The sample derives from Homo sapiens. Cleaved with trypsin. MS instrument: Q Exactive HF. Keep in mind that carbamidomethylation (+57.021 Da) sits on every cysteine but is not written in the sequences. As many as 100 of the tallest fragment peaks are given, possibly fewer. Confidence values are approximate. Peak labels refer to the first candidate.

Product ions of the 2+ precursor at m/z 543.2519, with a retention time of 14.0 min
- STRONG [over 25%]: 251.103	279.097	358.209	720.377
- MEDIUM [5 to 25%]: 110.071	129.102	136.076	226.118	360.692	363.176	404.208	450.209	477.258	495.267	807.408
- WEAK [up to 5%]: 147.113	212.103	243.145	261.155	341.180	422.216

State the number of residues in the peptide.
Length: 9 residues.

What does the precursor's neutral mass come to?
1084.489 Da [(m/z − 1.00728) × 2].

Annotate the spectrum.
147.113 y1 +K; 261.155 y2 +N; 358.209 y3 +P; 495.267 y4 +H; 720.377 y6 +PQ; 360.692 y6++; 807.408 y7 +S; 404.208 y7++; 279.097 b2 +DY; 129.102 y1-H2O; 243.145 y2-H2O; 341.180 y3-NH3; 477.258 y4-H2O; 251.103 a2; 212.103 int(PN); 226.118 int(PQ); 363.176 int(PQH); 450.209 int(SPQH); 110.071 imm H; 136.076 imm Y

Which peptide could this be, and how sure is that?
DYSPQHPNK
Match probability: 99%
Could also be: none

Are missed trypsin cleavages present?
There are none.

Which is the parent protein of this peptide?
Olfactomedin-4 (OLFM4, Q6UX06), residues 277 to 285.